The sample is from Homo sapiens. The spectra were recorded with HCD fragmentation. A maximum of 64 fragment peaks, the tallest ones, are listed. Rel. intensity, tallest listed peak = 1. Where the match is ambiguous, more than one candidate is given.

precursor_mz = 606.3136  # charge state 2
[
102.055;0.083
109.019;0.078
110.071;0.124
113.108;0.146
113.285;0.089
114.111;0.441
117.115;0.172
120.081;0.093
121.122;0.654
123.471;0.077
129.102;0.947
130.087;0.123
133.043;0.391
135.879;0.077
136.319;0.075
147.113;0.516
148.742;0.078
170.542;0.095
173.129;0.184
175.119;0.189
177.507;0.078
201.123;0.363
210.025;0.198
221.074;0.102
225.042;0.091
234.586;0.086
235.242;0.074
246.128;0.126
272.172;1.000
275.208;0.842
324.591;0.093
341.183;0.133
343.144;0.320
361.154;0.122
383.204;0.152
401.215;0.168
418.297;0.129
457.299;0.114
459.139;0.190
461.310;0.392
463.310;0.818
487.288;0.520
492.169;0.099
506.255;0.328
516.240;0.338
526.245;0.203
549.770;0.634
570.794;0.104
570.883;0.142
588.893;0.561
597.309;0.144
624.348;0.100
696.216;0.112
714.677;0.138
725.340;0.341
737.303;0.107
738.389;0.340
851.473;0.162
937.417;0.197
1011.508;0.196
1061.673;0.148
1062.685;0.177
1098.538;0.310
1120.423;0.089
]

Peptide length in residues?
The peptide has 10 residues.

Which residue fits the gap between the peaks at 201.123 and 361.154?
Gap 160.031: cysteine (C) with carbamidomethylation, residue mass 160.031.

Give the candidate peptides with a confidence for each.
  LSC[Carbamidomethyl]LNHPDKK, 0.99

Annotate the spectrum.
y1-18 (129.102) | y2 (275.208) | y9^2+ (549.770) | y4 (487.288) | y1 (147.113) | imm C(cam) (133.043) | b2 (201.123) | b6 (725.340) | y6 (738.389) | y8^2+ (506.255) | b3-18 (343.144) | y9 (1098.538) | b8 (937.417) | y8 (1011.508) | a2 (173.129) | y7 (851.473) | prec-18^2+ (597.309) | internal PDK (341.183) | imm H (110.071) | y1-17 (130.087) | b3 (361.154) | y5 (624.348)

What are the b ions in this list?
b2, b3, b6 and b8.

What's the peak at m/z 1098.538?
m/z 1098.538 is due to y9, that is, the last 9 residues (SCLNHPDKK), charge 1+.